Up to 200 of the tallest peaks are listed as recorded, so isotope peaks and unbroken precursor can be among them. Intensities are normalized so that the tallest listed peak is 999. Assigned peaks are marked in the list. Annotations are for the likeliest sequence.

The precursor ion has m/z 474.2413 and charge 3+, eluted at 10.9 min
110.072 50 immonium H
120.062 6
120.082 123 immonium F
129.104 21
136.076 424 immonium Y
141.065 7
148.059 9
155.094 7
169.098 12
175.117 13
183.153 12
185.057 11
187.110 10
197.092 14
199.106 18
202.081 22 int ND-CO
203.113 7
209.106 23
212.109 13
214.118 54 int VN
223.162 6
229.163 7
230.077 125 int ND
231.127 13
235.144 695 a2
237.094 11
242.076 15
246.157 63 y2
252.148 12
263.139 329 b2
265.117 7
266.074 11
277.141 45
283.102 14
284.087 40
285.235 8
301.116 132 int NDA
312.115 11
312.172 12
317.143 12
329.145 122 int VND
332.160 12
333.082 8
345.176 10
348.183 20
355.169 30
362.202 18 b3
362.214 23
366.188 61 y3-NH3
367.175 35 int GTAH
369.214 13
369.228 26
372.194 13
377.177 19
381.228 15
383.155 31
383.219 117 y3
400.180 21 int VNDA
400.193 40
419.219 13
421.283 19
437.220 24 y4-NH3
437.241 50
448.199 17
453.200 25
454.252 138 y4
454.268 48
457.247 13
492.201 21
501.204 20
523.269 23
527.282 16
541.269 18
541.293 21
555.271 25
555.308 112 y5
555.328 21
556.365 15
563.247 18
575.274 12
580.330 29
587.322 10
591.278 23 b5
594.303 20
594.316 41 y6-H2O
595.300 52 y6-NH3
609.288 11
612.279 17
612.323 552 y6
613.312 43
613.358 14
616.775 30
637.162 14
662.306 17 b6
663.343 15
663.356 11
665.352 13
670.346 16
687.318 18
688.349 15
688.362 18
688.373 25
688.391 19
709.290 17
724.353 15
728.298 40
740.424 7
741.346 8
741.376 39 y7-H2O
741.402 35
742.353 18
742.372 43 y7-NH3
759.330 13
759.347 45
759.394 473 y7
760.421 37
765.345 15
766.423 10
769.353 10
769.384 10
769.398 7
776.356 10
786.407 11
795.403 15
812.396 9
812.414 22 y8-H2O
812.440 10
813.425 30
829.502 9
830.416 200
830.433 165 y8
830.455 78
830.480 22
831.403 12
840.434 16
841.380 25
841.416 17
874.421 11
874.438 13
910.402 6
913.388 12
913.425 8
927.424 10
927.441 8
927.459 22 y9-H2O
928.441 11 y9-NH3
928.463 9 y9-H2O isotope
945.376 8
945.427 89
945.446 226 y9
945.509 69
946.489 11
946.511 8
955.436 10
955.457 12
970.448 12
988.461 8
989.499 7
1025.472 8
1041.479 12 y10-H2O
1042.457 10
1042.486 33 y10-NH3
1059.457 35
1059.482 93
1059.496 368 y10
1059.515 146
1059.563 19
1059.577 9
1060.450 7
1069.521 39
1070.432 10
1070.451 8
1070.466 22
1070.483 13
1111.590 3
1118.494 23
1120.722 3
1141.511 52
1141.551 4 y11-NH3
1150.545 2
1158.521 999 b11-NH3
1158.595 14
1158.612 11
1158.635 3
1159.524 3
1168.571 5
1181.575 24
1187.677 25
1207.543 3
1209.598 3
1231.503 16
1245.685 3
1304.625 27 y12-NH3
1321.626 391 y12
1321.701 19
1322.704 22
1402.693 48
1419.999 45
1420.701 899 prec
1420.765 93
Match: VYVNDAFGTAHRA [high, 90%]
Mods: none; Molecular formula: C63H93N19O19; Matched intensity: 68%; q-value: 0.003

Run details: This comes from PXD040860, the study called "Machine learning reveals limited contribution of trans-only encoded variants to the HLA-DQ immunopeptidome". The sample analysed here came from Homo sapiens. Conditions of this sample: run type: fraction series; strain: IHW09090; material: HLA-homozygous B lymphoblastoid cells; medium: RPMI with 15% fetal bovine serum and sodium pyruvate; extract: HLA-DQ-bound peptides (SPVL3 antibody affinity eluate); fraction: RP-HPLC fraction 18. Sample preparation did not include digestion with a protease. Acquired on TripleTOF 5600.